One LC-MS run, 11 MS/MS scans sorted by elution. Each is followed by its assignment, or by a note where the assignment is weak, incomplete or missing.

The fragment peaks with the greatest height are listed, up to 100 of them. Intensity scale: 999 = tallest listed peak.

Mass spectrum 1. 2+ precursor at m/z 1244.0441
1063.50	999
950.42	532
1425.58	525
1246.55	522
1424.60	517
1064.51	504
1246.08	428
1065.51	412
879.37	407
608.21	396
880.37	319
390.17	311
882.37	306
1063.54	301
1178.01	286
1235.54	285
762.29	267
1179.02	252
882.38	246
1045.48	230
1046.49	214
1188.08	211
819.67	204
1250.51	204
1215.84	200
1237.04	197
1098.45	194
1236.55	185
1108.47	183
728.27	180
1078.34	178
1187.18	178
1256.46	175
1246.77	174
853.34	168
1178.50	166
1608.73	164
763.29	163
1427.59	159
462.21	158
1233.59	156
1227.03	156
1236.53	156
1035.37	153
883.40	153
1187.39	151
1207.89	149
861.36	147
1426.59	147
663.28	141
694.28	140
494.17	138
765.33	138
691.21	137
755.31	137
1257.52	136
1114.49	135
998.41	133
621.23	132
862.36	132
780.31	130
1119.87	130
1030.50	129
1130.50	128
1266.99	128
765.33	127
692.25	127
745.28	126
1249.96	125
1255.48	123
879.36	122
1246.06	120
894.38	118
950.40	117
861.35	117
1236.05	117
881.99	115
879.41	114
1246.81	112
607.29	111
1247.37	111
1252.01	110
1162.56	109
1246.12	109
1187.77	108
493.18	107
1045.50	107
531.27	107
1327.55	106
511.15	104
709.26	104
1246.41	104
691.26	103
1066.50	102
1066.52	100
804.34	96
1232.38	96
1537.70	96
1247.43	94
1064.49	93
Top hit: GGASGYDTAVALPASGDDEEYAK[GG]E 0.99
Mass error: +0.6 ppm
Fragment ions:
390.17,y2
493.18,b6
607.29,y4-NH3
608.21,b7
691.21,b8-H2O
709.26,b8
762.29,b9-H2O
763.29,b9-H2O iso1
780.31,b9
861.36,b10-H2O
879.37,b10
882.37,y6
950.42,b11
1045.48,b12-H2O
1063.50,b12
1187.18,y22++
1256.46,y10
1257.52,y10 iso1
1327.55,y11
1424.60,y12
1425.58,y12 iso1
1537.70,y13
1608.73,y14

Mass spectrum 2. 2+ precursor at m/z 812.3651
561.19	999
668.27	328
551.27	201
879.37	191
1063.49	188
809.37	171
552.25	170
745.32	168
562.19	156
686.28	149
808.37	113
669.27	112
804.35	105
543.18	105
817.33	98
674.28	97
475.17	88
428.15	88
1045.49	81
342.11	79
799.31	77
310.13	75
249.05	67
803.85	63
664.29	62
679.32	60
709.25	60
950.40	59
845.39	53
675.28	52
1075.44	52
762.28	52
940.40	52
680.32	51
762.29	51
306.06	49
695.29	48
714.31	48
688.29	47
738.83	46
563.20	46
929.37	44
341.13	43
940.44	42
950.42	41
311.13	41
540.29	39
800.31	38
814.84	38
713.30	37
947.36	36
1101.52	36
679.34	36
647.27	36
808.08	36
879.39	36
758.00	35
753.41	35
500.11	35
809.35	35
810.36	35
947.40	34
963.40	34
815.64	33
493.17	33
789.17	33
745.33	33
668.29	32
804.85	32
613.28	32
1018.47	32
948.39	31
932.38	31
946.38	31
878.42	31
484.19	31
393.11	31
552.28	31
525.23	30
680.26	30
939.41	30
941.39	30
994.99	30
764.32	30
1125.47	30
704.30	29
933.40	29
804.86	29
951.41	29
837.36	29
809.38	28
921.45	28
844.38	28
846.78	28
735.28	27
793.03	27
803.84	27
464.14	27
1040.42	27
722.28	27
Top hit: GGASGYDTAVALPASGDD 0.99
Mass error: +5.9 ppm
Fragment ions:
249.05,y2
306.06,y3
393.11,y4
464.14,y5
475.17,b6-H2O
493.17,b6
543.18,y6-H2O
561.19,y6
562.19,y6 iso1
674.28,y7
675.28,y7 iso1
709.25,b8
745.32,y8
762.28,b9-H2O
844.38,y9
879.37,b10
932.38,b11-H2O
950.40,b11
1045.49,b12-H2O
1063.49,b12

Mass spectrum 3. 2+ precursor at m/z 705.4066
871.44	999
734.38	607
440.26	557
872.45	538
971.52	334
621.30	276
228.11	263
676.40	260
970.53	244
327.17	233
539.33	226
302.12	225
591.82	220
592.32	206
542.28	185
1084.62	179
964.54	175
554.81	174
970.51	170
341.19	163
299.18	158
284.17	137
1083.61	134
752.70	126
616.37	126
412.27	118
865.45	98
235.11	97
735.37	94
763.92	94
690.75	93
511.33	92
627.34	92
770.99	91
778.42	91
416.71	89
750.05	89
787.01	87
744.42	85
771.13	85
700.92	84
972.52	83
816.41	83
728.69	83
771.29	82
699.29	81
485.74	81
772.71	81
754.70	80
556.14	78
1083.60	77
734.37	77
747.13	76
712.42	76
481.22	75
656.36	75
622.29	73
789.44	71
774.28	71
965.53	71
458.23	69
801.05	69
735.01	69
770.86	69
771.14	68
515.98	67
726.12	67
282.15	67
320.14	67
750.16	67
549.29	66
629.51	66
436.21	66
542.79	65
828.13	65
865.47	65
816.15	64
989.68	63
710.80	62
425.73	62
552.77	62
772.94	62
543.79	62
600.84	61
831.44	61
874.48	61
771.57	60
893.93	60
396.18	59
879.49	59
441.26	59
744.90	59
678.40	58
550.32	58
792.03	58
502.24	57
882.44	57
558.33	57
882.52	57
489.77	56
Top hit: VGAVLVHLYRPW 0.99
Mass error: +0.5 ppm
Fragment ions:
228.11,b3
284.17,y2-H2O
299.18,a4
302.12,y2
327.17,b4
412.27,a5
436.21,y6++
440.26,b5
458.23,y3
485.74,y7++
511.33,a6
539.33,b6
542.28,y8++
591.82,y9++
621.30,y4
622.29,y4 iso1
627.34,y10++
676.40,b7
734.38,y5
789.44,b8
871.44,y6
872.45,y6 iso1
970.53,y7
1083.61,y8

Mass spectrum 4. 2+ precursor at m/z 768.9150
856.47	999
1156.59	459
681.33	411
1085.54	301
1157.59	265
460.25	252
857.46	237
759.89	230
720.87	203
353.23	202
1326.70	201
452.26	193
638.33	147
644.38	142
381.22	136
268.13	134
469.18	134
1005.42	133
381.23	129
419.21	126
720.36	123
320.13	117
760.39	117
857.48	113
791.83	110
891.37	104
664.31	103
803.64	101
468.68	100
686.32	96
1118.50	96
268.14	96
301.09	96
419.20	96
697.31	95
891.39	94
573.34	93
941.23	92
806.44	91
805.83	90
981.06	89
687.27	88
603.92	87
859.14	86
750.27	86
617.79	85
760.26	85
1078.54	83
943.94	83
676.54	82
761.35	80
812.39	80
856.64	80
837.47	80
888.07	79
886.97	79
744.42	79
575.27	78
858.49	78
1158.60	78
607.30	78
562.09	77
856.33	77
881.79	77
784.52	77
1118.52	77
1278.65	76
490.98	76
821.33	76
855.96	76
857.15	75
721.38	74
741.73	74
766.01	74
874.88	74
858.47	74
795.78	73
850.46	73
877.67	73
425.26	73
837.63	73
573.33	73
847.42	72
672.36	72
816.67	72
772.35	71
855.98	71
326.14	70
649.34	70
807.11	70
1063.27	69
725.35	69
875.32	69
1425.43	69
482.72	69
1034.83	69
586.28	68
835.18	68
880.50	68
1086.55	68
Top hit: PLGLANDPDALAELK 0.99
Mass error: -2.7 ppm
Fragment ions:
268.13,b3
353.23,a4
381.22,b4
452.26,b5
460.25,y4
573.34,y5
644.38,y6
664.31,b7-NH3
681.33,b7
720.36,y14++
759.89,parent-H2O++
856.47,y8
875.32,b9-H2O
1085.54,y10
1086.55,y10 iso1
1156.59,y11
1157.59,y11 iso1
1326.70,y13

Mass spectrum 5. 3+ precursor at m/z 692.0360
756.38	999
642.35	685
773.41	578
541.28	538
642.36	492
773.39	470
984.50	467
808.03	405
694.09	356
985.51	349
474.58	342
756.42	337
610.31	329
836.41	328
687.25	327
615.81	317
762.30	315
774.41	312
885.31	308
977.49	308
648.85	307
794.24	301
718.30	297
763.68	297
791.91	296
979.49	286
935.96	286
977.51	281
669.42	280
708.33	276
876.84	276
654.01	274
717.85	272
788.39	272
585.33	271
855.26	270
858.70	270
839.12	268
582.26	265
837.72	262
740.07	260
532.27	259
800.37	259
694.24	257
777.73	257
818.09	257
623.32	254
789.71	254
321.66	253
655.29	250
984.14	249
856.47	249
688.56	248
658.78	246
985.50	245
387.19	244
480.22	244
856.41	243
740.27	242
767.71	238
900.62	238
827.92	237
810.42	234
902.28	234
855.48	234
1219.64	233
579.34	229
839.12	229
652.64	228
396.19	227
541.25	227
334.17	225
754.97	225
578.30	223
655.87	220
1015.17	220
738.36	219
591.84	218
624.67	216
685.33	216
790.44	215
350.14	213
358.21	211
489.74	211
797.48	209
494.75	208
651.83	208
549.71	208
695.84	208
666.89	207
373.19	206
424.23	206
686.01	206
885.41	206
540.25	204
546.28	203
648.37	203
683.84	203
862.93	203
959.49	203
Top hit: RLAMIGMFGLEVQSHVTGK 0.98
Mass error: -0.1 ppm
Fragment ions:
321.66,b6++
387.19,y4-NH3 or b7++
541.28,y5
585.33,b5
610.31,b11++
642.35,b6
738.36,y7-H2O
756.38,y7
773.41,b7
774.41,b7 iso1
836.41,b15++
855.48,y8
885.31,b16++
935.96,b17++
959.49,y18++ or b9-H2O
977.49,b9
984.50,y9
985.50,y9 iso1
1219.64,b11

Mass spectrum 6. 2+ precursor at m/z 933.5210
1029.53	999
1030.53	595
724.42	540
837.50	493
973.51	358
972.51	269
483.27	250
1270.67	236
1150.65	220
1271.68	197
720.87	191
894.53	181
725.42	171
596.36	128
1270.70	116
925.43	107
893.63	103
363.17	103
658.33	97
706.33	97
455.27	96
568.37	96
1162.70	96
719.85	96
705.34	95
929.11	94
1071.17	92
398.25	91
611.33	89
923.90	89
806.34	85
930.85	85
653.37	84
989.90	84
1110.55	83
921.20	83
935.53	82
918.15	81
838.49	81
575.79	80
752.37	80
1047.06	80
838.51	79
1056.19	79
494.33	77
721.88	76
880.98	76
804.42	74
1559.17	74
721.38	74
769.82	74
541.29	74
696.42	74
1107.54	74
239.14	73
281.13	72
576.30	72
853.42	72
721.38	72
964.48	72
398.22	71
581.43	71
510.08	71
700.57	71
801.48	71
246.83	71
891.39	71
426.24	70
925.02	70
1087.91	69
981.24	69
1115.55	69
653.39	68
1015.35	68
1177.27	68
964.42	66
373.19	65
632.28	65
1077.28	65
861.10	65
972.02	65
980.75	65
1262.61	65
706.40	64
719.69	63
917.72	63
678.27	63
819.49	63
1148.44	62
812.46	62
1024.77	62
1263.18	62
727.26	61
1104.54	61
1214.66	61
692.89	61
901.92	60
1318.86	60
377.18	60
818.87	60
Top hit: AGLAIGLGAIGPGIGQGTASGK 0.90
Mass error: -5.1 ppm
Fragment ions:
398.25,a5
426.24,b5
455.27,a6
483.27,b6
568.37,a7
596.36,b7
653.37,b8
696.42,a9
705.34,y8
706.33,b9-H2O
720.87,y17++
724.42,b9
725.42,b9 iso1
801.48,y9-NH3
819.49,b10-H2O
837.50,b10
838.49,b10 iso1
894.53,b11
972.51,y11
973.51,b12-H2O
1029.53,y12
1030.53,y12 iso1
1270.67,y15

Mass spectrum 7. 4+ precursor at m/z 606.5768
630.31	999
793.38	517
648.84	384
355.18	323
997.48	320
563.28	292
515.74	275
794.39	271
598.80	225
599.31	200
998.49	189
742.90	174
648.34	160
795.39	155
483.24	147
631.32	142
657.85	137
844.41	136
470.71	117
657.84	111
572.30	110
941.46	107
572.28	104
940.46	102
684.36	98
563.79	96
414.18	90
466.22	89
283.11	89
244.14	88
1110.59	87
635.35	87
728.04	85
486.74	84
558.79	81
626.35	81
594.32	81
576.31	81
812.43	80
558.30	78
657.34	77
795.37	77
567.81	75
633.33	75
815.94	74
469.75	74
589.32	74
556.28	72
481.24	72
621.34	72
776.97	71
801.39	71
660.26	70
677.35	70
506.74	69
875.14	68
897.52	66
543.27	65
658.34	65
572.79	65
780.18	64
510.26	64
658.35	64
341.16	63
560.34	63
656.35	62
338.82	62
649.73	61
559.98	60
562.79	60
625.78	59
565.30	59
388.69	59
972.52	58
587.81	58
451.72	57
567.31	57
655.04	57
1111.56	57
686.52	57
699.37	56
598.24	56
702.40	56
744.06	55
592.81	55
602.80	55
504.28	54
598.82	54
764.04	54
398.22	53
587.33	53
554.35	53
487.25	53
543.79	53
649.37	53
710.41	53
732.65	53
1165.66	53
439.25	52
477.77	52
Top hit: ELKN[Deamidated]GRLAM[Oxidation]IAVLGFYFQHAK 0.85
Mass error: -2.1 ppm
Fragment ions:
355.18,y3
466.22,y4-NH3
483.24,y4
515.74,b9++
543.27,b5
563.28,b10-H2O++
572.30,b10++
598.80,b11-H2O++ or b16+++
630.31,y5
631.32,y5 iso1
648.84,b12-H2O++ or b12-NH3++
657.85,b12++
699.37,b6
728.04,y19+++
742.90,b14++
793.38,y6
812.43,b7
815.94,b15++
897.52,b16++
940.46,y7
941.46,y16++
997.48,y8
998.49,y8 iso1
1110.59,y9
1111.56,y9 iso1

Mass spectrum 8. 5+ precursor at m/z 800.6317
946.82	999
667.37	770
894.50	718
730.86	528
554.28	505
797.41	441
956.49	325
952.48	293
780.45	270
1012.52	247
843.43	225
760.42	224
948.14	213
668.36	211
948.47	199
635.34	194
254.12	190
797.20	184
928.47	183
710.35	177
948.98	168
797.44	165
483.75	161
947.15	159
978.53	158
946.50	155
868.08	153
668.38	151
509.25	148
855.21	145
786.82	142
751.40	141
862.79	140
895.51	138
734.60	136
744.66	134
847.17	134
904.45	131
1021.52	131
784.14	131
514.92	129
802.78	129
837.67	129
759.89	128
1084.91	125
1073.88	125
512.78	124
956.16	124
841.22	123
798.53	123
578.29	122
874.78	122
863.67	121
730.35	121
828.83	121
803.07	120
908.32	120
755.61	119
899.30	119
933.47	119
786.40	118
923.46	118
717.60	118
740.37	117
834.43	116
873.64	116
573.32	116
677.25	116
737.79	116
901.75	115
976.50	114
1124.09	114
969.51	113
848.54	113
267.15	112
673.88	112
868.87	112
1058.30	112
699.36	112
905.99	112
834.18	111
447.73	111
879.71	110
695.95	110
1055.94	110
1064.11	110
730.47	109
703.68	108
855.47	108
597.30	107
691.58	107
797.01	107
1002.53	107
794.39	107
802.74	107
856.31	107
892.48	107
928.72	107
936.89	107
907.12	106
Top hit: AAEIKNGRLAMIGMFGLEVQNHVTAQGPVANLIEHLR isolated at M+1 0.70; or AAEIKN[Deamidated]GRLAMIGMFGLEVQNHVTAQGPVANLIEHLR 0.10
Fragment ions (top candidate):
254.12,b3-H2O
554.28,y4
667.37,y5
668.36,y5 iso1
780.45,y6
894.50,y7
895.51,y7 iso1
946.82,b27+++

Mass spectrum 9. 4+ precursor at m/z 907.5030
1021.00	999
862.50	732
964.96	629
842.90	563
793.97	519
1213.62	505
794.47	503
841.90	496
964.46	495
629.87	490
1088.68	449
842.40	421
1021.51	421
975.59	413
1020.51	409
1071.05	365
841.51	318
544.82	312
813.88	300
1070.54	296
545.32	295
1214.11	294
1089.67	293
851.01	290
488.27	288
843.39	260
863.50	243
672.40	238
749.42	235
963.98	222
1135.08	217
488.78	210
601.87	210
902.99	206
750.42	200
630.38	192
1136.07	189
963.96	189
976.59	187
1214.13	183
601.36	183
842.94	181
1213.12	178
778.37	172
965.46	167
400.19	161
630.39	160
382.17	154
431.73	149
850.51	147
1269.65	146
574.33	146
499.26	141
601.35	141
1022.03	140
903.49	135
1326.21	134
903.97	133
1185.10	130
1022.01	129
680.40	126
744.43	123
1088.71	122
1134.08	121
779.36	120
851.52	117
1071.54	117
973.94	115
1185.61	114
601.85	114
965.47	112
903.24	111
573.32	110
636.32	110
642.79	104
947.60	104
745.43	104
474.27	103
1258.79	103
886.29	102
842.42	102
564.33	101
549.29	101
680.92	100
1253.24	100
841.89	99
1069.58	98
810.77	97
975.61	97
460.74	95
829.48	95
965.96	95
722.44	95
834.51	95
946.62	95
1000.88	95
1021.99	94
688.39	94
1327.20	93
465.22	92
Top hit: LVHAQSILLILGTQVLLMGAAEAYRTGN[Deamidated]GLGNFGK 0.70; or LVHAQSILLILGTQVLLMGAAEAYRTGNGLGNFGK isolated at M+1 0.10; or LVHAQSILLILGTQVLLMGAAEAYRTGNGLGN[Deamidated]FGK 0.10
Either deamidation, or the instrument picked a heavier isotope.
Fragment ions (top candidate):
465.22,y4
544.82,b10++
549.29,b5
629.87,b12++
636.32,b6
749.42,b7
793.97,b15++
842.90,y17++
862.50,b8
863.50,b8 iso1
903.24,parent-H2O++++
964.96,y19++
975.59,b9
1021.00,y20++
1070.54,y21++ or b10-H2O
1088.68,b10
1185.10,y23++
1213.62,y24++
1258.79,b12

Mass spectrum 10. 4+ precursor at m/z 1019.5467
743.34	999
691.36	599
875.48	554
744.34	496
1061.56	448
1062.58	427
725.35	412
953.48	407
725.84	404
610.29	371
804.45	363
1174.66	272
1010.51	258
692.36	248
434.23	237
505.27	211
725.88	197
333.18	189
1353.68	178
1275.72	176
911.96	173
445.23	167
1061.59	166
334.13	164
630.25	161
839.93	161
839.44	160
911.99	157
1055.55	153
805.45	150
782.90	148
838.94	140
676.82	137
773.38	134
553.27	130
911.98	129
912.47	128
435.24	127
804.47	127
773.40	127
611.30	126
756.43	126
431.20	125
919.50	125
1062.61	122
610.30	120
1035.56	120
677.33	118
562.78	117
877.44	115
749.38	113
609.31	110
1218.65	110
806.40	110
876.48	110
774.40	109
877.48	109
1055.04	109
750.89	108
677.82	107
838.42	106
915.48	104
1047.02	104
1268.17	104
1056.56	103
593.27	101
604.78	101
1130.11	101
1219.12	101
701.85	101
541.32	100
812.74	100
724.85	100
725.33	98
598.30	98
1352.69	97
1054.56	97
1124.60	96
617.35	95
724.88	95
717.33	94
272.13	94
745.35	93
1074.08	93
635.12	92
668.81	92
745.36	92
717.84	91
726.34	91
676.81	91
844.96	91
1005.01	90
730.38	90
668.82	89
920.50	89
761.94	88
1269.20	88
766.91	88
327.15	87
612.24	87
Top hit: LN[Deamidated]GEGTGLPLGINDPILFWVMLTVFTTIWALWATSVK 0.85
Mass error: -0.1 ppm
Fragment ions:
333.18,y3
434.23,y4
505.27,y5
630.25,b7
691.36,y6
692.36,y6 iso1
725.35,b8-H2O or b15++
743.34,b8
744.34,b8 iso1
804.45,y7
875.48,y8
876.48,y8 iso1
911.96,b18++
953.48,b10
1005.01,b19++
1010.51,b11
1054.56,b20++
1061.56,y9
1174.66,y10
1275.72,y11
1352.69,b14

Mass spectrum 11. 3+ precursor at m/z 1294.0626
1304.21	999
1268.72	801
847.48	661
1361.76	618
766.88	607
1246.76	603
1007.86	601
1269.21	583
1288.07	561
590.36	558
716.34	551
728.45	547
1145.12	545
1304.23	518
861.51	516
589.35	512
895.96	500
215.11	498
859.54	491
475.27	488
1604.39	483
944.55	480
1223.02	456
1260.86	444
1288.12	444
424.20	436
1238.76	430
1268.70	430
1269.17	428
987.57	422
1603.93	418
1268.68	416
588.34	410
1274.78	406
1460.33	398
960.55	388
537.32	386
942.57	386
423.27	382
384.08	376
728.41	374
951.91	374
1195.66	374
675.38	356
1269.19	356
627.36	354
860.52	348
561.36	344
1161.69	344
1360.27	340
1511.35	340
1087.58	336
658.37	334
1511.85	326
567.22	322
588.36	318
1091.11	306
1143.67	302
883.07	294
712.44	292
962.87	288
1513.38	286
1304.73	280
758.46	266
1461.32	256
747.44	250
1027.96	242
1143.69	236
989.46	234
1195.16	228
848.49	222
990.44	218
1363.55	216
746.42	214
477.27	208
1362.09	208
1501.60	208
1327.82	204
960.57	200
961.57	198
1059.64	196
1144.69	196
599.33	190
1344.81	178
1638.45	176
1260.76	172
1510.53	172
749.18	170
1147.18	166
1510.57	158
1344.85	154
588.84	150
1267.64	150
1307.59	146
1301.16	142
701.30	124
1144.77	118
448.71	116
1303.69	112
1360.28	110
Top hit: TLFLISAITSLLAFTLSLIAIFVPWSWKDTAVGQ[Deamidated]R 0.75; or TLFLISAITSLLAFTLSLIAIFVPWSWKDTAVGQR isolated at M+1 0.05
Either deamidation, or the instrument picked a heavier isotope.
Fragment ions (top candidate):
215.11,b2
475.27,b4
588.34,b5
675.38,b6
746.42,b7
747.44,y7
859.54,b8
860.52,b8 iso1
960.55,b9
1145.12,y20++
1195.16,y21++
1223.02,y33+++
1268.72,y22++
1288.07,parent-H2O+++
1304.21,y23++
1344.81,b13
1511.35,y27++

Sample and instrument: The biological source of the sample is Euglena gracilis. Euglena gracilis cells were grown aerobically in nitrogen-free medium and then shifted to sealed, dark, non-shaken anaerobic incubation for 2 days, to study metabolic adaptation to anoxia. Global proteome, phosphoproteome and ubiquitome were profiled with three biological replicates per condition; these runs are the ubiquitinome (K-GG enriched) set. The sample: strain: NIES-48; material: cells; treatment: aerobic; medium: nitrogen-free modified Cramer-Myers medium pH 3.5; extract: K-epsilon-GG ubiquitin remnant peptide enrichment; method: timsTOF HT, 60 min gradient, DDA. Proteins were cut into peptides with trypsin. Fragment tolerance: 0.5 m/z.